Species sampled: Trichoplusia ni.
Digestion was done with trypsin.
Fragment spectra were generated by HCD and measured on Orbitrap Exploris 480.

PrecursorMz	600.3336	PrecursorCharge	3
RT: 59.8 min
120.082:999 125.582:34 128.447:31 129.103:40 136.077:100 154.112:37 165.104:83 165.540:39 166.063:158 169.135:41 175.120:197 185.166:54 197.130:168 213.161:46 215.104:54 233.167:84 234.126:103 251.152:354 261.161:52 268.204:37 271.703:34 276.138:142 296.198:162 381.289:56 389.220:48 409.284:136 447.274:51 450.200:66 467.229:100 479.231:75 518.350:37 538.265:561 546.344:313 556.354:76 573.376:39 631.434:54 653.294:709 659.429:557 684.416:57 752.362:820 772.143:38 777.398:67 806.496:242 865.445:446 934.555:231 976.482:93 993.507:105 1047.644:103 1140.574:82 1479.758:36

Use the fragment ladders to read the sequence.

The neutral mass calculated from the precursor m/z 600.3336 and charge 3+ is 1797.979 Da.

y series (read from the C-terminus; start 19.018, water plus a proton):
y1 175.120: +156.102 = R
y3 467.229: +292.109 = perhaps E + Y (order unknown)
y4 538.265: +71.036 = A
y5 653.294: +115.029 = D
y6 752.362: +99.068 = V
y7 865.445: +113.083 = L/I
y8 993.507: +128.062 = Q
y9 1140.574: +147.067 = F
Between the last y ion and the whole peptide (MH+): 658.41 = a gap, not read here

Reading from the N-terminal end, the b series starts at a proton (1.007):
b2 251.152: +250.145 = perhaps H + L/I (order unknown)
b4 447.274: +196.122 = perhaps P + V (order unknown)
b5 546.344: +99.070 = V
b6 659.429: +113.085 = L/I
b7 806.496: +147.067 = F
b8 934.555: +128.059 = Q
b9 1047.644: +113.089 = L/I

Combined: [gap 250.145][gap 196.122]VLFQLVDA[gap 292.109]R. These steps give only the mass of each gap. L stands for leucine or isoleucine, which have the same mass.

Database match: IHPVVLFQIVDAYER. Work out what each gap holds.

IH accounts for the 250.145 gap (calc. 250.143).
PV accounts for the 196.122 gap (calc. 196.121).
YE accounts for the 292.109 gap (calc. 292.106).
The peptide's calculated mass is 1797.978 Da.

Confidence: 99%
What each peak is: 175.120 -> y1 +R, 467.229 -> y3 +YE, 538.265 -> y4 +A, 653.294 -> y5 +D, 752.362 -> y6 +V, 865.445 -> y7 +I, 993.507 -> y8 +Q, 1140.574 -> y9 +F, 251.152 -> b2 +IH, 447.274 -> b4 +PV, 546.344 -> b5 +V, 659.429 -> b6 +L, 806.496 -> b7 +F, 934.555 -> b8 +Q, 1047.644 -> b9 +I, 450.200 -> y3-NH3, 976.482 -> y8-NH3, 518.350 -> a5, 631.434 -> a6, 169.135 -> PV-CO internal, 185.166 -> VL-CO internal, 197.130 -> PV internal, 213.161 -> VL internal, 215.104 -> VD internal, 233.167 -> LF-CO internal, 261.161 -> LF internal, 276.138 -> FQ internal, 296.198 -> PVV internal, 389.220 -> LFQ internal, 409.284 -> PVVL internal, 556.354 -> PVVLF internal, 684.416 -> PVVLFQ internal, 120.082 -> imm F, 136.077 -> imm Y